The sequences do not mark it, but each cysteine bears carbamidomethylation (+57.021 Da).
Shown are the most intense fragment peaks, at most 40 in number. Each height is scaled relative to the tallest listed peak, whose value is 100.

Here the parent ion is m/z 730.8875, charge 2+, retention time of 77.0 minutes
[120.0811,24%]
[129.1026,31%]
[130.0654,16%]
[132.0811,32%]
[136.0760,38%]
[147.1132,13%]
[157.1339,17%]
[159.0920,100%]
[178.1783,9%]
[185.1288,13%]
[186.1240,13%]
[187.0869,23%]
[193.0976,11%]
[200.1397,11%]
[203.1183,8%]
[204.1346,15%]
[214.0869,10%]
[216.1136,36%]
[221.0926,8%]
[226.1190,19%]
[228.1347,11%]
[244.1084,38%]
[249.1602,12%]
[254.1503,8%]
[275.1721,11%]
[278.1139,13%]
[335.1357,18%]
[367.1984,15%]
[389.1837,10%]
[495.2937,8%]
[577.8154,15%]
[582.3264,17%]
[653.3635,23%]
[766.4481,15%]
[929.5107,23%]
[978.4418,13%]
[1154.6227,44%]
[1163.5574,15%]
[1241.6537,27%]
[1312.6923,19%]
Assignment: ALIGKYMDFFAGK [0.99]
Modified residues: none
Error: +4.8 ppm
Share of listed intensity explained: 25%
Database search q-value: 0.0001
Measured neutral mass: 1459.760 Da
Identified fragments:
- imm Y, 136.0760
- y1-H2O, 129.1026
- imm F, 120.0811
- a2, 157.1339
- y2, 204.1346
- y10, 1163.5574
- y8, 978.4418
- b2, 185.1288
- y2-H2O, 186.1240
- y1, 147.1132
- y3, 275.1721
Another precursor seems to contribute: GWWGYNLASPQYLASKGYK/3 at m/z 730.37, with b2 244.1084, y3 367.1984, y4 495.2937, y5 582.3264, y6 653.3635, y7 766.4481, y8 929.5107, y10 1154.6227, y11 1241.6537, y12 1312.6923

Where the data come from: Enzyme used for proteolysis: trypsin. Instrument: Orbitrap Fusion Lumos; fragmentation: HCD.